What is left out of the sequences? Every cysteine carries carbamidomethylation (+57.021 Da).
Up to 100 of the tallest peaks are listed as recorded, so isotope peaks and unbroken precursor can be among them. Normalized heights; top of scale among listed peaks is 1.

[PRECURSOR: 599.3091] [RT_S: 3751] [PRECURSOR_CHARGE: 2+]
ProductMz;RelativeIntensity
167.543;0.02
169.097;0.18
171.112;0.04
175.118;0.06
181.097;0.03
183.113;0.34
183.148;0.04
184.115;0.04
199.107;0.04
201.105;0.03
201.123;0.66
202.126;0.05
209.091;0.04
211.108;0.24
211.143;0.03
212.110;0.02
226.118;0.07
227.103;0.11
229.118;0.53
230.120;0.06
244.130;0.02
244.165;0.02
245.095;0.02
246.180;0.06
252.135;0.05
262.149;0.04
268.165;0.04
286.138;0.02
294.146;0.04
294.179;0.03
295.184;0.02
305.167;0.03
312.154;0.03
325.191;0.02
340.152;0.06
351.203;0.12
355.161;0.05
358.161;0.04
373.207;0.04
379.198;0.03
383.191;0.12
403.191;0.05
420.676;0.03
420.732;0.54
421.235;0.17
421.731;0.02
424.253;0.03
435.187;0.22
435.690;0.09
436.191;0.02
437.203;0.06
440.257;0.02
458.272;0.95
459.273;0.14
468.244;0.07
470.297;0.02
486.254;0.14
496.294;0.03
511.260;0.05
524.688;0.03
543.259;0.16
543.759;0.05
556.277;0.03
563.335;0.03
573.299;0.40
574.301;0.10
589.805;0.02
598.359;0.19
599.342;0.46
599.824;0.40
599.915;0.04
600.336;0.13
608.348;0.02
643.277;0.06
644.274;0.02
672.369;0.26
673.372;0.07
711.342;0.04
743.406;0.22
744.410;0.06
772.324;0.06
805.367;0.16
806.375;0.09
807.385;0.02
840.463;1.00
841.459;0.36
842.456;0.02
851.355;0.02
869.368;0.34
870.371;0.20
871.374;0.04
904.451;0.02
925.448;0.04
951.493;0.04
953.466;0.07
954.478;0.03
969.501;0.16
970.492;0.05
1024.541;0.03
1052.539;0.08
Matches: {"EVEPAVDPVSR": 0.99}
Intensity explained: 59% | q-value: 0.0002 | Protein: Acriflavin resistance protein AcrE (acrE, O66917) | Location: 264-274 | Protein's organism: Aquifex aeolicus | Cleavage: one end was not made by the enzyme | Order not fixed by the main ion series: E1-V2, P8-V9
What each peak is: y1+ (175.118); y2+ (262.149); y4+ (458.272); y5+ (573.299); y6+ (672.369); y7+ (743.406); y8+ (840.463); y8++ (420.732); y9+ (969.501); b2+ (229.118); b3+ (358.161); y4-H2O+ (440.257); y5-NH3+ (556.277); y9-H2O+ (951.493); b2-H2O+ (211.108); b3-H2O+ (340.152); b4-H2O+ (437.203); a2+ (201.123); int. PA (169.097); int. AV (171.112); int. EP-CO (199.107); int. EP-H2O (209.091); int. EP (227.103); int. PAV (268.165); int. AVD (286.138); int. VDP (312.154); int. PAVD (383.191); a2+ M+1 (202.126); b2-H2O+ M+1 (212.110); b2+ M+1 (230.120); y8++ M+1 (421.235); y4+ M+1 (459.273); y5+ M+1 (574.301); y6+ M+1 (673.372); y7+ M+1 (744.410); y8+ M+1 (841.459); y8+ M+2 (842.456)

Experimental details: Sample: Aquifex aeolicus. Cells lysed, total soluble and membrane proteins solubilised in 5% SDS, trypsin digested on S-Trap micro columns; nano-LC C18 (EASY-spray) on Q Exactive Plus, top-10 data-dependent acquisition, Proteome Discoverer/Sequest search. Conditions of this sample: strain: VF5; material: cells; medium: SME mineral medium with thiosulfate under H2/CO2; time: late exponential phase; extract: total protein extract (5% SDS), S-Trap digestion. Enzyme used for proteolysis: trypsin. Acquired with HCD fragmentation.